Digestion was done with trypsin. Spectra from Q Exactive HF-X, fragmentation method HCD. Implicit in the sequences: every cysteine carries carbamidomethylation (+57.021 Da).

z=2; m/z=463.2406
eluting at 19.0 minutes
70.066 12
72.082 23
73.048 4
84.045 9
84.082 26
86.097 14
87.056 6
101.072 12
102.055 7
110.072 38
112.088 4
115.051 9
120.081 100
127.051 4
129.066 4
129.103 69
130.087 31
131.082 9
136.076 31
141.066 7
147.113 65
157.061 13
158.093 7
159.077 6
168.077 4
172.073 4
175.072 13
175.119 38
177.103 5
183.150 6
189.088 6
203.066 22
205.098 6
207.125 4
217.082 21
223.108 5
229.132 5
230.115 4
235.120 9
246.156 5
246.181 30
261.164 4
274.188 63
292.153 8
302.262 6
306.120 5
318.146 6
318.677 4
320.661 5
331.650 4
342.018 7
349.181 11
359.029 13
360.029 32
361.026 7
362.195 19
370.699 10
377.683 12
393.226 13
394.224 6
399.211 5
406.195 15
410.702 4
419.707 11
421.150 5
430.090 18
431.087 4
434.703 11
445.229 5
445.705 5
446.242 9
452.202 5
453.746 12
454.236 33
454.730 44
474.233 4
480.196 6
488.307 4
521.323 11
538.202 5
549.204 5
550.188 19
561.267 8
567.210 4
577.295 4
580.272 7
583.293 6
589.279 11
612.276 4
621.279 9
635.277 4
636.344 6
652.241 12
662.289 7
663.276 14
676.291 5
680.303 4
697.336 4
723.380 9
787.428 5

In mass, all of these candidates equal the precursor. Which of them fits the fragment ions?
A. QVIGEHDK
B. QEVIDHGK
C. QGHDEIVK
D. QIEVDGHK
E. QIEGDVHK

C, QGHDEIVK. Matching the b and y ions to the spectrum gives 2 for A, 2 for B, 7 for C, 2 for D and 2 for E.

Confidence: 0.99
Labelled peaks:
72.08,imm V
84.05,imm E-H2O
84.08,imm K-NH3
86.10,imm L/I
101.07,a1
102.06,imm E
110.07,imm H
129.10,y1-H2O
130.09,y1-NH3
147.11,y1
158.09,a2
168.08,b2-H2O
246.18,y2
306.12,b3-NH3
331.65,b6-H2O++
370.70,y6++
399.21,y7++
421.15,b4-NH3
454.24,precursor-H2O++
454.73,precursor-NH3++
488.31,y4
549.20,b5-H2O
550.19,b5-NH3
567.21,b5
662.29,b6-H2O
663.28,b6-NH3
680.30,b6
Probable co-eluting peptide: SDSDKFAR, 2+, precursor 463.22. Ions: y1 175.12, b2 203.07, y2 246.16, y3 393.23, y4 521.32, y5 636.34, y6 723.38